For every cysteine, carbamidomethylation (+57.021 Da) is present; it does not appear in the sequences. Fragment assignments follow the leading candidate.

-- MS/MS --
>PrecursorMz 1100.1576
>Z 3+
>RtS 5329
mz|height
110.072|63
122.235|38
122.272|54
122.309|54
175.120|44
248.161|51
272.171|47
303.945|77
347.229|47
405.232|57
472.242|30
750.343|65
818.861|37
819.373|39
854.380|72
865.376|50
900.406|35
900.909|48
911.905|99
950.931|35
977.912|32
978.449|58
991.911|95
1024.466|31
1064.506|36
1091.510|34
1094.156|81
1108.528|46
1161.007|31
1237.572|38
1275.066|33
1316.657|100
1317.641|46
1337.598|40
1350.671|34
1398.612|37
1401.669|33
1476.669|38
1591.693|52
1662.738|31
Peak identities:
175.120	y1
405.232	y3
750.343	y6
865.376	y7
978.449	y8
1316.657	y11
1476.669	y12
1591.693	y13
1662.738	y14
900.406	y15 2+
950.931	y16 2+
1024.466	b8
1398.612	b12
818.861	b14 2+
854.380	b15 2+
911.905	b16 2+
991.911	b17 2+
1161.007	b20 2+
1275.066	b22 2+
1094.156	parent-H2O 3+
110.072	imm(H)
900.909	y15 2+ 13C
Putative peptide: RQNFEMAFSSAETHADCPQLLDTEDMVR (prob. 0.90)
PTMs: only the fixed ones | Molecular formula: C137H212N40O49S3 | Monoisotopic mass: 3297.4489 Da | Precursor mass error: +0.6 ppm | Matched intensity: 61% | Cleavages seen: 12 of 27 | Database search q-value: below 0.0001 | Order not fixed by the main ion series: R1-F8, S9-E12, P18-L20, T23-D25, M26-V27

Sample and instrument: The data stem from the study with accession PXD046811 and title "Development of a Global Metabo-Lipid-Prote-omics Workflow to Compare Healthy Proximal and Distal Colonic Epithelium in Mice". Sample species: Mus musculus. Sample conditions: genotype: wild type; health: healthy. The protein sample was treated with trypsin for digestion. Recorded with HCD fragmentation (instrument: Q Exactive HF-X).